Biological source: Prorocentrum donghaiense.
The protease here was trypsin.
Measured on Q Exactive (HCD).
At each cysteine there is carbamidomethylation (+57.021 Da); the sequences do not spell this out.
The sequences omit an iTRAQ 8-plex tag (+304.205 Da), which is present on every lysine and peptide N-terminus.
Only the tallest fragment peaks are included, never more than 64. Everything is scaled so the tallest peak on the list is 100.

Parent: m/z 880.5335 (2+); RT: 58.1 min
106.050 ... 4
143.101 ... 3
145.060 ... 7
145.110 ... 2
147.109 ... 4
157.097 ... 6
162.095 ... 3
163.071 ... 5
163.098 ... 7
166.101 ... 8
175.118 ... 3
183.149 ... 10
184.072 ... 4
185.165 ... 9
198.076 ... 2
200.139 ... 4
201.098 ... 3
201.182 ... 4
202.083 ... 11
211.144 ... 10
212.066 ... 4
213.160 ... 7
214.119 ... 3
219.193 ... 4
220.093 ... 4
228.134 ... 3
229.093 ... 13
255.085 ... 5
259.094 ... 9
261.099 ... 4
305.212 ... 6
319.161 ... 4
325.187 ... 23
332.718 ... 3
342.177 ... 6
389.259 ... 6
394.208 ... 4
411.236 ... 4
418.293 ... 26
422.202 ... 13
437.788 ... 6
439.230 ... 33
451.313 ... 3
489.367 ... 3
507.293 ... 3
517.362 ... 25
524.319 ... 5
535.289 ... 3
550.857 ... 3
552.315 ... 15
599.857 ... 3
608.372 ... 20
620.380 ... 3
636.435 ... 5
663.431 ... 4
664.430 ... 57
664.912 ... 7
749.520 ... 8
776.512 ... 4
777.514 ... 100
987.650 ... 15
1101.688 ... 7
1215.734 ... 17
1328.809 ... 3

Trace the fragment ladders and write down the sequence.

Charge 2+ and m/z 880.5335 put the neutral mass of the precursor at 1759.052 Da.

For the y series, read from the C-terminus and start from water plus a proton (19.018):
y1 106.050: +87.032 = S
y2 163.071: +57.021 = G
y3 220.093: +57.022 = G
y4 319.161: +99.068 = V
MH+ - last y ion: 1440.90 = an unresolved gap

Stepping through the b ions from the N-terminus, beginning from a proton (1.007):
b1 418.293: +417.286 = L/I with the terminal +304.21
b2 517.362: +99.069 = V
b3 664.430: +147.068 = F
b4 777.514: +113.084 = L/I
b6 987.650: +210.136 = a gap that could be L/I + P
b7 1101.688: +114.038 = N
b8 1215.734: +114.046 = N
b9 1328.809: +113.075 = L/I

Between the cleavages of b 1328.809 and y 319.161, by the precursor mass: 113.10 = L/I

Result: LVFL<210.136>NNLLVGGS, incomplete where a mass is shown. Each L may be isoleucine.

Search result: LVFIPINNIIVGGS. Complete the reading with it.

Gap 210.136 -> PI (210.137)
The peptide's calculated mass is 1759.055 Da.

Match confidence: 99%
Peak labels: b4 = 777.51 | b3 = 664.43 | internal-PINN = 439.23 | b1 = 418.29 | b2 = 517.36 | internal-PIN = 325.19 | b8 = 1215.73 | b6 = 987.65 | internal-PINNI = 552.32 | internal-NN = 229.09 | y3-H2O = 202.08 | internal-IP = 211.14 | internal-IP-CO = 183.15 | internal-IV-CO = 185.17 | a4 = 749.52 | y2-H2O = 145.06 | b7 = 1101.69 | internal-IV = 213.16 | internal-INN = 342.18 | cleaved tag = 305.21 | internal-VG = 157.10 | y2 = 163.07 | a3 = 636.44 | internal-IN-CO = 200.14 | y1 = 106.05 | y3 = 220.09 | y4 = 319.16 | internal-NN-CO = 201.10 | internal-VGG = 214.12 | internal-IN = 228.13 | b9 = 1328.81 | a2 = 489.37